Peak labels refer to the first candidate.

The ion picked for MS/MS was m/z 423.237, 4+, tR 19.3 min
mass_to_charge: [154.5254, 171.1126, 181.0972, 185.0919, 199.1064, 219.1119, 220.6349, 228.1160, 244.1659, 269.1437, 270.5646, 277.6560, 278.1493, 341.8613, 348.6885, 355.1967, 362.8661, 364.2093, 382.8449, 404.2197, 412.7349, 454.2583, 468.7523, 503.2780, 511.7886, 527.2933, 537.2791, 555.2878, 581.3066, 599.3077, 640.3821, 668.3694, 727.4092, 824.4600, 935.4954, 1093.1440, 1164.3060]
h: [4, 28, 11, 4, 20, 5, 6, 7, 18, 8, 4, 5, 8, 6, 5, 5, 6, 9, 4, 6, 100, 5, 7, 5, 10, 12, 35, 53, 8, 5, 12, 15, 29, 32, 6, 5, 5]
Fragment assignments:
mz,ion
244.1659,y(2)
727.4092,y(6)
364.2093,y(6) 2+
824.4600,y(7)
412.7349,y(7) 2+
511.7886,y(9) 2+
555.2878,b(5)
278.1493,b(5) 2+
668.3694,b(6)
581.3066,b(11) 2+
355.1967,y(3)-H2O
404.2197,y(7)-NH3 2+
454.2583,y(8)-H2O 2+
503.2780,y(9)-NH3 2+
537.2791,b(5)-H2O
269.1437,b(5)-H2O 2+
527.2933,a(5)
640.3821,a(6)
171.1126,internal TP-CO
181.0972,internal TP-H2O
185.0919,internal PS
199.1064,internal TP
Top hit: [Delta:H(2)C(2)]-SRTPSLPTPPTREPK
Confidence: 0.35
Alternative assignments: nothing close
Neutral mass: 1688.919 Da

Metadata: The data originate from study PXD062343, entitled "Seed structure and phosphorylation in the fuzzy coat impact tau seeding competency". The sample material stems from Homo sapiens. The proteins were cleaved with trypsin. Spectra from Orbitrap Exploris 480, fragmentation method HCD.